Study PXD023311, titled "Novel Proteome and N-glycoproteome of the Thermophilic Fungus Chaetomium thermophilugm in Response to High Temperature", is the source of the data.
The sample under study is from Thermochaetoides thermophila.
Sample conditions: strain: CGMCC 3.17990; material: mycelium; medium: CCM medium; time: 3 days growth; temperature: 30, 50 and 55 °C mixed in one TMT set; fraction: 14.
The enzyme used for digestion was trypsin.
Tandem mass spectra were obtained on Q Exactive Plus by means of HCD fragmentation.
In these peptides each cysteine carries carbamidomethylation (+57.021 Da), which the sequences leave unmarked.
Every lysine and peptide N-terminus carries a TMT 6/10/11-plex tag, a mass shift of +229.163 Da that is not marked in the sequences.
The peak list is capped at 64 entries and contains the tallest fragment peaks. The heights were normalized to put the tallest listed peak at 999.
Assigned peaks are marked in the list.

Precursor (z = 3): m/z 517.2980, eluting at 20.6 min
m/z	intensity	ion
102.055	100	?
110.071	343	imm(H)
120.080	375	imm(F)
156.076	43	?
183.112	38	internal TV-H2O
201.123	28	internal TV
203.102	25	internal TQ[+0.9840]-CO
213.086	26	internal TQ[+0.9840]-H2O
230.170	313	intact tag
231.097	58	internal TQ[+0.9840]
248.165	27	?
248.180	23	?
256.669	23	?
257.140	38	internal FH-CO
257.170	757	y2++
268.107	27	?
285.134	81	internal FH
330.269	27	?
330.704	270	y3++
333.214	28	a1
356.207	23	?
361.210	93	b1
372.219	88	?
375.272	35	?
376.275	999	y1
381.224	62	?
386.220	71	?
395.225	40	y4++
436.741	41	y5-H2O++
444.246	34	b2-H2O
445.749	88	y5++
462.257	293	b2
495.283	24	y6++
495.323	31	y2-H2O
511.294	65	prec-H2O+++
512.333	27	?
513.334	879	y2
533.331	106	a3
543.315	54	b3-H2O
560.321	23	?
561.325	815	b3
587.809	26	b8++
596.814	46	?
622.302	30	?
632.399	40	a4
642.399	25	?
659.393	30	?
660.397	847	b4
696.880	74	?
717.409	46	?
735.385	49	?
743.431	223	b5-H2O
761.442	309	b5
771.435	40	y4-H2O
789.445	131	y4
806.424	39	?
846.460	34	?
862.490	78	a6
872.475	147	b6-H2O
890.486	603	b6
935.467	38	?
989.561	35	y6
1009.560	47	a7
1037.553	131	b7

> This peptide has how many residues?
9 residues long.

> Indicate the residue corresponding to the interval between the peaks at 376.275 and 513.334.
The gap is 137.059, which matches histidine (H), residue mass 137.059.

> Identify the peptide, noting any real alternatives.
1) MTVVTQ[+0.9840]FHK: confident, 99%

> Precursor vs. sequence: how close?
-1.2 ppm, based on a calculated m/z of 517.2986.

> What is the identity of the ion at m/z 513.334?
You are looking at y2 at m/z 513.334, which corresponds to the last 2 residues (HK), charge 1+.

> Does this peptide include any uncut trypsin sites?
Zero.

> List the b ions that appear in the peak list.
b1, b2, b3, b4, b5, b6, b7 and b8.